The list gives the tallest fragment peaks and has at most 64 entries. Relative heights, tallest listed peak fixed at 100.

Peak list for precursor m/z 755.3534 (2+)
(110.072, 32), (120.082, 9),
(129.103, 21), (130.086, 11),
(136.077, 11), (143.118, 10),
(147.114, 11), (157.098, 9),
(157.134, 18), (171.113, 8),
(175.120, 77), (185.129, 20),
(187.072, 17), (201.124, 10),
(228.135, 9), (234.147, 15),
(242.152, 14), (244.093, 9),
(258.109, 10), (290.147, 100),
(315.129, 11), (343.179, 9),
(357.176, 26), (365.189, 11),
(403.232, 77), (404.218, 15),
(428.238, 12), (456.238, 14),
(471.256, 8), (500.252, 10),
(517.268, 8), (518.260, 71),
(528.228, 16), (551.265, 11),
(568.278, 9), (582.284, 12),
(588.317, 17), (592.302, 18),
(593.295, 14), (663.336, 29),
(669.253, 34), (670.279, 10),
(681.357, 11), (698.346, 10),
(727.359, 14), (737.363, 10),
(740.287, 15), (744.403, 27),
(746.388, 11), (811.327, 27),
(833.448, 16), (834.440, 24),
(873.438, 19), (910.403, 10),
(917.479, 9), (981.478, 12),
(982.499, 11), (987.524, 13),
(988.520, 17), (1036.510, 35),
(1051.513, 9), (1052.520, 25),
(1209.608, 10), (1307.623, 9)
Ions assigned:
- y1, 175.120
- y2, 290.147
- y3, 403.232
- y4, 518.260
- y5, 669.253
- y6, 740.287
- y7, 811.327
- y8, 910.403
- b2, 185.129
- b3, 242.152
- y4-H2O, 500.252
- b7-H2O, 582.284
- b8-H2O, 681.357
- a2, 157.134
- internal VA-CO, 143.118
- internal VA, 171.113
- internal GE, 187.072
- internal TV, 201.124
- internal GEG, 244.093
- internal AGE, 258.109
- internal AGEG, 315.129
Candidate peptides:
1. LAGEGATVAAC(triox)DLDR 90%
Modified residues: trioxidation on C11
Chemical formula: C59H100N18O26S
Error: +9.6 ppm
Share of listed intensity explained: 47%
Backbone bonds with an ion: 10 of 14
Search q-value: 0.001
From protein: (3R)-3-hydroxyacyl-CoA dehydrogenase (HSD17B8, Q92506)
Protein positions: 31-45
Organism: Homo sapiens

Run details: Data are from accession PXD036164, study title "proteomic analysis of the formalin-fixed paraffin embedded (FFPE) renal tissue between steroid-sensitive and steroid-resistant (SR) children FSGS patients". The biological material was derived from Homo sapiens. The sample: material: kidney biopsy, formalin-fixed paraffin-embedded; clinical group: focal segmental glomerulosclerosis (children). Proteolysis was carried out with trypsin. Setup: Q Exactive HF, HCD.